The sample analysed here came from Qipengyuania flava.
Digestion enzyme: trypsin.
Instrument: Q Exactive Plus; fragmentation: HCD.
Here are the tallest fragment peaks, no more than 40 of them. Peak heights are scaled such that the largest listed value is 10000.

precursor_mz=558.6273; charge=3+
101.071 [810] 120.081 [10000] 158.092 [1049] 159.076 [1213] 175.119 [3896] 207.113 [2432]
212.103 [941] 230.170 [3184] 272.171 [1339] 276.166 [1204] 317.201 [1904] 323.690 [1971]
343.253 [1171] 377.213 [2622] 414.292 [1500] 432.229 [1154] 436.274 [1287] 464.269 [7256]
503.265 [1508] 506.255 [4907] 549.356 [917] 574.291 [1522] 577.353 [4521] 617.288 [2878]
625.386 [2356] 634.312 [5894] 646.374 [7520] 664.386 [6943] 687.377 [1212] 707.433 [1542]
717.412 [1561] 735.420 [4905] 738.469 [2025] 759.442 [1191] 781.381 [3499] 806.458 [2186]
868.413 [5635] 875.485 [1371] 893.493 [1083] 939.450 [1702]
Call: [TMT6plex]-SFISAASFQETTR [99%]
Elemental formula: C71[13C]4H117N18[15N]O24
Share of listed intensity explained: 80%
Backbone bonds with an ion: 12 of 12
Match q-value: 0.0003
Taxon: Qipengyuania flava
Measured neutral mass: 1672.860 Da
Fragment assignments:
* 101.071 = Imm-Q
* 120.081 = Imm-F
* 158.092 = y1-NH3
* 159.076 = int. SA
* 175.119 = y1
* 230.170 = tag ion
* 276.166 = y2
* 317.201 = b1
* 377.213 = y3
* 436.274 = a2
* 464.269 = b2
* 506.255 = y4
* 549.356 = a3
* 577.353 = b3
* 617.288 = y5-NH3
* 634.312 = y5
* 646.374 = b4-H2O
* 664.386 = b4
* 717.412 = b5-H2O
* 735.420 = b5
* 781.381 = y6
* 806.458 = b6
* 868.413 = y7
* 875.485 = b7-H2O
* 893.493 = b7
* 939.450 = y8